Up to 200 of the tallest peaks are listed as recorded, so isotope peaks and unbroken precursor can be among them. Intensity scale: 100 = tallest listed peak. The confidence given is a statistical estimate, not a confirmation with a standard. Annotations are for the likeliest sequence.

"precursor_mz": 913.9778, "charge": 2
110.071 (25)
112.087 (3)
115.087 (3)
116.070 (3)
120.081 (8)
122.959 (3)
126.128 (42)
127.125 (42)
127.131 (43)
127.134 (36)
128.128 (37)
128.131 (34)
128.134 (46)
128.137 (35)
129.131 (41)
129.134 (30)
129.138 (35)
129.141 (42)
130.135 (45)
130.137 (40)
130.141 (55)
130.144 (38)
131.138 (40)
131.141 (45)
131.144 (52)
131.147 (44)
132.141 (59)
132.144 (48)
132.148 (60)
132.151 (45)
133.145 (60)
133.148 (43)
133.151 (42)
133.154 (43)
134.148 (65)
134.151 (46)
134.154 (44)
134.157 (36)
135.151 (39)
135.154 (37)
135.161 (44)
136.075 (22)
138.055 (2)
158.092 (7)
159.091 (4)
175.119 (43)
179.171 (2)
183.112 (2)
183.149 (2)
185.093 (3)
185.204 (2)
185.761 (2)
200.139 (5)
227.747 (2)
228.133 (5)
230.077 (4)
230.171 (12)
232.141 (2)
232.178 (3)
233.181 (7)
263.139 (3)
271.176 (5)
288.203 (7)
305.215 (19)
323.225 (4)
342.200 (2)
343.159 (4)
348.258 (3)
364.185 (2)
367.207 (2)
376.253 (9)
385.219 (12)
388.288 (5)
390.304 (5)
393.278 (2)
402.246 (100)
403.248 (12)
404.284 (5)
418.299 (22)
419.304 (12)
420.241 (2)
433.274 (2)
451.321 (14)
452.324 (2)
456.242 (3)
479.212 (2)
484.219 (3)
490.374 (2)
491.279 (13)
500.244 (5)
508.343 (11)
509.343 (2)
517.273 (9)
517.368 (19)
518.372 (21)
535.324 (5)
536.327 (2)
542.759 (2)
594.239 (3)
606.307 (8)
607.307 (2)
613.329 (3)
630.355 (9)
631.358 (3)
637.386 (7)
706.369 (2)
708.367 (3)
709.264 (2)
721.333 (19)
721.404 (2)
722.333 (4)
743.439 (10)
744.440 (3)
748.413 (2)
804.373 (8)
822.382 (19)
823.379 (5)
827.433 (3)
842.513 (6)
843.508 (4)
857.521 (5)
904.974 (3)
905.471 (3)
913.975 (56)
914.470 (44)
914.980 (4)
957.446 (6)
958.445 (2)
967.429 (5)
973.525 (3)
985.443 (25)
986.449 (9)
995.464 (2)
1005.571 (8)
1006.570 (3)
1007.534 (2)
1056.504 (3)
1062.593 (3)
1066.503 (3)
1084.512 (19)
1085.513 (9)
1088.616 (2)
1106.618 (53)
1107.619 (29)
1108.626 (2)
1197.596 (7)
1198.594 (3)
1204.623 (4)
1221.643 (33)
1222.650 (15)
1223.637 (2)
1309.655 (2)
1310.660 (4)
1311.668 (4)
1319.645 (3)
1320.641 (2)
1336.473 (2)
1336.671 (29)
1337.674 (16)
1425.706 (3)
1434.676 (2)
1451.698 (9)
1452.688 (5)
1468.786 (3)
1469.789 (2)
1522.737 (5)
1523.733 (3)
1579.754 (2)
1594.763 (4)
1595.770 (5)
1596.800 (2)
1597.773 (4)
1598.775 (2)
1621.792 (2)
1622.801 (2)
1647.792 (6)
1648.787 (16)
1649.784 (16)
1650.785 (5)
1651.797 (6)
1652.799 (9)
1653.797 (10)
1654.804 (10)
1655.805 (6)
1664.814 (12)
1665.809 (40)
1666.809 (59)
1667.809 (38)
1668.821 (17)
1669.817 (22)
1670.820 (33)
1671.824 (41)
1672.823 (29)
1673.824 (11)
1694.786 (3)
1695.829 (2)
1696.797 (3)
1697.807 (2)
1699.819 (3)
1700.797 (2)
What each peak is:
112.087  immonium R-NH3
126.128  tag reporter
127.125  tag reporter
127.131  tag reporter
127.134  tag reporter
128.128  tag reporter
128.131  tag reporter
128.134  tag reporter
128.137  tag reporter
129.131  tag reporter
129.134  tag reporter
129.138  tag reporter
129.141  tag reporter
130.135  tag reporter
130.137  tag reporter
130.141  tag reporter
130.144  tag reporter
131.138  tag reporter
131.141  tag reporter
131.144  tag reporter
131.147  tag reporter
132.141  tag reporter
132.144  tag reporter
132.148  tag reporter
132.151  tag reporter
133.145  tag reporter
133.148  tag reporter
133.151  tag reporter
133.154  tag reporter
134.148  tag reporter
134.151  tag reporter
134.154  tag reporter
134.157  tag reporter
135.151  tag reporter
135.154  tag reporter
135.161  tag reporter
136.075  immonium Y
158.092  y1-NH3+
175.119  y1+
200.139  int(NL-CO)
228.133  int(NL)
230.077  int(DN)
263.139  int(YV)
271.176  y2-NH3+
288.203  y2+
305.215  whole tag
342.200  int(ILD)
343.159  int(LDN)
348.258  a1+
364.185  int(TYV)
376.253  b1+
385.219  y3-NH3+
402.246  y3+
403.248  y3+ 13C
456.242  int(ILDN)
479.212  int(DTYV)
491.279  b2+
500.244  y4-NH3+
517.273  y4+
606.307  b3+
607.307  b3+ 13C
613.329  y5-NH3+
630.355  y5+
631.358  y5+ 13C
721.333  b4+
722.333  b4+ 13C
743.439  y6+
744.440  y6+ 13C
804.373  b5-H2O+
822.382  b5+
823.379  b5+ 13C
842.513  y7+
904.974  parent-H2O++
905.471  parent-H2O++ 13C
913.975  parent++
914.470  parent++ 13C
914.980  parent++ 13C2
957.446  a6+
958.445  a6+ 13C
967.429  b6-H2O+
985.443  b6+
986.449  b6+ 13C
1005.571  y8+
1006.570  y8+ 13C
1066.503  b7-H2O+
1084.512  b7+
1085.513  b7+ 13C
1088.616  y9-H2O+
1106.618  y9+
1107.619  y9+ 13C
1108.626  y9+ 13C2
1197.596  b8+
1198.594  b8+ 13C
1204.623  y10-NH3+
1221.643  y10+
1222.650  y10+ 13C
1319.645  y11-NH3+
1320.641  y11-NH3+ 13C
1336.671  y11+
1337.674  y11+ 13C
1425.706  b10+
1434.676  y12-NH3+
1451.698  y12+
1522.737  b11-NH3+
1523.733  b11-NH3+ 13C
Peptide call: (+304.21)-ADDDTYVILDNLR [99%]
Formula: C73[13C]7H128N18[15N]2O28
Cleavages seen: 12 of 12
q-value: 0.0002
Protein: Glycoprotein-N-acetylgalactosamine 3-beta-galactosyltransferase 1 (C1GALT1, Q9NS00)
Observed mass: 1825.941 Da

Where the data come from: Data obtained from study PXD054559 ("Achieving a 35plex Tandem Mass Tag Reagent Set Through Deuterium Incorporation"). organism=Homo sapiens. Proteolysis: trypsin. Fragment ions were generated by HCD.